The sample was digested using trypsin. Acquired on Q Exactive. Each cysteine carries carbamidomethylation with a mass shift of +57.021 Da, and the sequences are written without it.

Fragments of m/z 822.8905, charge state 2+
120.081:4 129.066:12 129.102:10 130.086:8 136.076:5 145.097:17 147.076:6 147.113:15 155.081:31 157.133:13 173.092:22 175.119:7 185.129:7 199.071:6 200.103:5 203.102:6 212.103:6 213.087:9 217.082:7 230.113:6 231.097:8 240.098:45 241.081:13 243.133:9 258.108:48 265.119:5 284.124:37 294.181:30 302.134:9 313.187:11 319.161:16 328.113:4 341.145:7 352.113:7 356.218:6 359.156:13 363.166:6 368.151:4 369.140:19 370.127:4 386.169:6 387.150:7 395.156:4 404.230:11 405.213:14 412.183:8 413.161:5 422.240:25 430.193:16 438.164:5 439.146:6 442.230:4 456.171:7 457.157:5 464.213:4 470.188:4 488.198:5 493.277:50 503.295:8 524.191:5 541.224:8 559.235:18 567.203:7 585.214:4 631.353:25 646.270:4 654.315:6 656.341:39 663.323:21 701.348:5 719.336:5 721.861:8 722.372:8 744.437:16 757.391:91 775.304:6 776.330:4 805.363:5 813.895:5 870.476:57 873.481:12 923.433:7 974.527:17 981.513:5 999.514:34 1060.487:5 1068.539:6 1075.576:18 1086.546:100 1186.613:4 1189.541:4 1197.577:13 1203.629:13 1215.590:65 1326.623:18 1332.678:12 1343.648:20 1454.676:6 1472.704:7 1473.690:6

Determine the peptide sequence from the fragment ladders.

The 2+ precursor at m/z 822.8905 corresponds to a neutral mass of 1643.766 Da.

The y series is read from the C-terminus and starts from water plus a proton (19.018):
y1 147.113: +128.095 = K
y2 294.181: +147.068 = F
y3 422.240: +128.059 = Q
y4 493.277: +71.037 = A
y5 656.341: +163.064 = Y
y6 757.391: +101.050 = T
y7 870.476: +113.085 = L/I
y8 999.514: +129.038 = E
y9 1086.546: +87.032 = S
y10 1215.590: +129.044 = E
y11 1343.648: +128.058 = Q
What remains between the final y ion and the whole peptide (MH+)? 301.13 = a gap consistent with D + W

Starting from a proton (1.007), the b series reads from the N-terminus:
b2 173.092: +172.085 = a gap consistent with A + T
b3 302.134: +129.042 = E
b4 430.193: +128.059 = Q
b5 559.235: +129.042 = E
b6 646.270: +87.035 = S
b7 775.304: +129.034 = E

Result: [gap 172.085]EQESELTYAQFK, incomplete where a mass is shown. L = Leu or Ile.

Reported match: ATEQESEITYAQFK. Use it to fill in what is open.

- AT: calculated 172.085, observed 172.085
Peptide mass: 1643.768 Da (calculated).

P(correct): 0.99
Fragment assignments:
147.113 → y1+
294.181 → y2+
422.240 → y3+
493.277 → y4+
656.341 → y5+
757.391 → y6+
870.476 → y7+
999.514 → y8+
1086.546 → y9+
1215.590 → y10+
1343.648 → y11+
173.092 → b2+
302.134 → b3+
430.193 → b4+
559.235 → b5+
646.270 → b6+
775.304 → b7+
129.102 → y1-H2O+
130.086 → y1-NH3+
404.230 → y3-H2O+
405.213 → y3-NH3+
981.513 → y8-H2O+
1068.539 → y9-H2O+
1197.577 → y10-H2O+
1326.623 → y11-NH3+
663.323 → y11-H2O++
1454.676 → y12-H2O+
155.081 → b2-H2O+
284.124 → b3-H2O+
412.183 → b4-H2O+
541.224 → b5-H2O+
145.097 → a2+
199.071 → int ES-H2O
200.103 → int AQ
203.102 → int TE-CO
213.087 → int TE-H2O
217.082 → int ES
230.113 → int EQ-CO
231.097 → int TE
240.098 → int EQ-H2O
243.133 → int EI
258.108 → int EQ
265.119 → int TY
341.145 → int TEQ-H2O
359.156 → int TEQ
363.166 → int YAQ
369.140 → int EQE-H2O
387.150 → int EQE
464.213 → int TYAQ
488.198 → int TEQE
120.081 → imm. F
136.076 → imm. Y
Another precursor seems to contribute: AIQEQTTELGASIQR [z=2] - y1+ 175.119, b2+ 185.129, b3+ 313.187, b4+ 442.230, y4+ 503.295, y6+ 631.353, y7+ 744.437, y8+ 873.481, y9+ 974.527, y10+ 1075.576, y11+ 1203.629, y12+ 1332.678